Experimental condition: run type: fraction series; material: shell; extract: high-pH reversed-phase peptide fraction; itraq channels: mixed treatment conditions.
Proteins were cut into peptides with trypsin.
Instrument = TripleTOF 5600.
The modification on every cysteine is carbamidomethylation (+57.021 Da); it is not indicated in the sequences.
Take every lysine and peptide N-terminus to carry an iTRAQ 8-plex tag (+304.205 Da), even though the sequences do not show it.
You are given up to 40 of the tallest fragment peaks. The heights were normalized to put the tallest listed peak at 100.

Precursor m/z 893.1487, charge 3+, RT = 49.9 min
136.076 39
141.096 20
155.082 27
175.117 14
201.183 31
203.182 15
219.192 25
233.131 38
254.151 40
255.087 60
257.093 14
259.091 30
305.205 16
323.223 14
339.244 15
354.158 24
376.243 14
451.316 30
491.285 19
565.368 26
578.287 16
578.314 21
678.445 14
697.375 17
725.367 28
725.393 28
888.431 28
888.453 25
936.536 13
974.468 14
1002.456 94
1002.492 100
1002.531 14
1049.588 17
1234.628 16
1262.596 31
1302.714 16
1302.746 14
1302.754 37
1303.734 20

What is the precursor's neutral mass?
Neutral mass = 3 × (m/z − 1.00728) = 2676.424 Da.

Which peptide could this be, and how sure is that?
1. GESFYNPYIPGVLEELNK	0.99

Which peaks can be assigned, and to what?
[(1002.492, "b6"), (254.151, "internal PGV"), (136.076, "immonium Y"), (1302.754, "y9"), (1262.596, "b8"), (451.316, "y1"), (888.431, "b5"), (725.367, "b4"), (565.368, "y2"), (578.314, "b3"), (491.285, "b2"), (678.445, "y3"), (936.536, "y5")]

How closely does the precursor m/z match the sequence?
Theoretical m/z 893.1493; mass error -0.7 ppm.

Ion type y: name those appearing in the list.
y1, y2, y3, y5 and y9.